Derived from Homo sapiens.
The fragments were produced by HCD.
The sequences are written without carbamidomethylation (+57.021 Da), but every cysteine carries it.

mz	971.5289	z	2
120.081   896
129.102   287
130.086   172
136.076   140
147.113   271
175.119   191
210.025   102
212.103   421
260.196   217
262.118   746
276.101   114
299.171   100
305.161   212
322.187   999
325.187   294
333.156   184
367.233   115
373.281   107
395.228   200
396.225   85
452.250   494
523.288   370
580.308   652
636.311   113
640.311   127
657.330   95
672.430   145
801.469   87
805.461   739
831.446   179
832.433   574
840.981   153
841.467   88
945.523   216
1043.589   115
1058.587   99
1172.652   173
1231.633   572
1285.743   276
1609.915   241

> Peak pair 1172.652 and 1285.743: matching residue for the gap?
Gap of 113.091 observed, consistent with residue mass 113.084 for leucine or isoleucine (L/I).

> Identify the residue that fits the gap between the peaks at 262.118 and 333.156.
The residue matching the gap of 71.038 is alanine (A), residue mass 71.037.

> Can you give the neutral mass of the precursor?
It is 1941.043 Da, since (m/z − 1.00728) × 2 gives that value.

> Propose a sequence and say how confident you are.
#1 GGFAPNILENKEGLELLK, probability 0.90

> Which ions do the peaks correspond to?
147.113 is y_1, 260.196 is y_2, 373.281 is y_3, 672.430 is y_6, 801.469 is y_7, 1172.652 is y_10, 1285.743 is y_11, 1609.915 is y_14, 805.461 is y_14++, 840.981 is y_15++, 262.118 is b_3, 333.156 is b_4, 657.330 is b_7, 129.102 is y_1-H2O, 130.086 is y_1-NH3, 640.311 is b_7-NH3, 305.161 is a_4, 212.103 is internal PN, 325.187 is internal PNI, 396.225 is internal APNI, 120.081 is imm. F

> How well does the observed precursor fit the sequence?
Theoretical m/z 971.5358; mass error -7.1 ppm.

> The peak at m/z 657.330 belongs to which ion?
Peak m/z 657.330 -> b_7: the first 7 residues (GGFAPNI), charge 1+.

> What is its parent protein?
Alpha-enolase (ENO1, P06733), residues 211 to 228.

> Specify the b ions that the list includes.
b3, b4 and b7.